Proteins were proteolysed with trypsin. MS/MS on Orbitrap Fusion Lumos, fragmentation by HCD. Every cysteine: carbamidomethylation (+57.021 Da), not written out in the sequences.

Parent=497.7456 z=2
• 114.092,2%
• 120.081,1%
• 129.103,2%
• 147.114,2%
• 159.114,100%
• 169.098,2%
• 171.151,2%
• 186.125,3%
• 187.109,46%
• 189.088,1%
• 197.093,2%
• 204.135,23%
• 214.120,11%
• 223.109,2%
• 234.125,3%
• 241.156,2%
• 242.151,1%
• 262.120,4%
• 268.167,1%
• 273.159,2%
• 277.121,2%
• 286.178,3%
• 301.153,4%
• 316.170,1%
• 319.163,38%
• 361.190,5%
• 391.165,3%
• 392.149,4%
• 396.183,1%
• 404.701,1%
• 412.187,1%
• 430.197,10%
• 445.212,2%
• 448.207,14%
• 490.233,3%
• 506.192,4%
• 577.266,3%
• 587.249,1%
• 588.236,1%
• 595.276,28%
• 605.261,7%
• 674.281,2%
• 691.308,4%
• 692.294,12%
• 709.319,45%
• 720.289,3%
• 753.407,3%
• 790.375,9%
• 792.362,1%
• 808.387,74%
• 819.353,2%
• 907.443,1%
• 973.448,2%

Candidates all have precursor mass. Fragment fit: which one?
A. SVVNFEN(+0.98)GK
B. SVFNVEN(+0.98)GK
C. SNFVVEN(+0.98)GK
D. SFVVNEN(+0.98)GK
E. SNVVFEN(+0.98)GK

A.

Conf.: near certain, 99%
Ion assignments:
- 120.081: imm. F
- 129.103: y1-18
- 147.114: y1
- 159.114: a2
- 169.098: b2-18
- 186.125: y2-18
- 187.109: b2
- 204.135: y2
- 214.120: internal VN
- 234.125: internal NF-28
- 262.120: internal NF
- 268.167: b3-18
- 277.121: internal FE
- 286.178: b3
- 301.153: y3-18
- 319.163: y3
- 361.190: internal VNF
- 391.165: internal NFE
- 392.149: internal FEN(+0.98)
- 396.183: y7-17^2
- 404.701: y7^2
- 430.197: y4-18
- 448.207: y4
- 490.233: internal VNFE
- 506.192: internal NFEN(+0.98)
- 577.266: y5-18
- 595.276: y5
- 691.308: y6-18
- 692.294: y6-17
- 709.319: y6
- 790.375: y7-18
- 808.387: y7